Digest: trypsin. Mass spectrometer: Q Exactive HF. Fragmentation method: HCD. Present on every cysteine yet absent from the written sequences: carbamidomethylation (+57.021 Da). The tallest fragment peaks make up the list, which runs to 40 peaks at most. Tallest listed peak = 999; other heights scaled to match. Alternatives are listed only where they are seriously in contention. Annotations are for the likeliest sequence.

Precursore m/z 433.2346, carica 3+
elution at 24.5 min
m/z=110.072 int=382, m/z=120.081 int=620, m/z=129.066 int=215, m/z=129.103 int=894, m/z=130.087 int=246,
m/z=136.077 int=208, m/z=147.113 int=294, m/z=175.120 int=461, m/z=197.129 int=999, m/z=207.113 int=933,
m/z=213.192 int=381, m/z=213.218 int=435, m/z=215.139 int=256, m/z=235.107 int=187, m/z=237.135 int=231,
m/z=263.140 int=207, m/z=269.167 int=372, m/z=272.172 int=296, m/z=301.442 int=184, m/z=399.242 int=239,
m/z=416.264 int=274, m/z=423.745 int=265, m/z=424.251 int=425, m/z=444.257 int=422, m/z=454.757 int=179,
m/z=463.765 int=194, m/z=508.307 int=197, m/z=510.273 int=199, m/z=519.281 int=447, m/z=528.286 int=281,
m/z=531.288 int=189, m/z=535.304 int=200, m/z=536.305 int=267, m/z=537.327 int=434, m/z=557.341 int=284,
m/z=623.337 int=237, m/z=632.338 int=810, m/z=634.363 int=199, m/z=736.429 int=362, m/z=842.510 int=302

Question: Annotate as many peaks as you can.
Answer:
mz,ion
110.072,imm. H
120.081,imm. F
175.120,y(1)
215.139,a(2)
269.167,y(4)(2+)
272.172,y(2)
399.242,y(6)(2+)
454.757,y(7)-H2O(2+)
463.765,y(7)(2+)
519.281,y(8)-H2O(2+)
528.286,y(8)(2+)
537.327,y(4)

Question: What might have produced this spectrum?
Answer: EIEEFIHKPR
Confidence: 0.99
Next best: none

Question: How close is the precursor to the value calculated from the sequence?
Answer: The mass error is -0.5 ppm, as the calculated m/z is 433.2348.

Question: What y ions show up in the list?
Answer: y1, y2, y4, y6, y7 and y8.

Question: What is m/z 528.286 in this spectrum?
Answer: What appears at m/z 528.286 is y(8)(2+), namely the last 8 residues (EEFIHKPR), charge 2+.

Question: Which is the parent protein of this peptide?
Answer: Exosome RNA helicase MTR4 (mtrex, Q6P7X6), residues 632 to 641.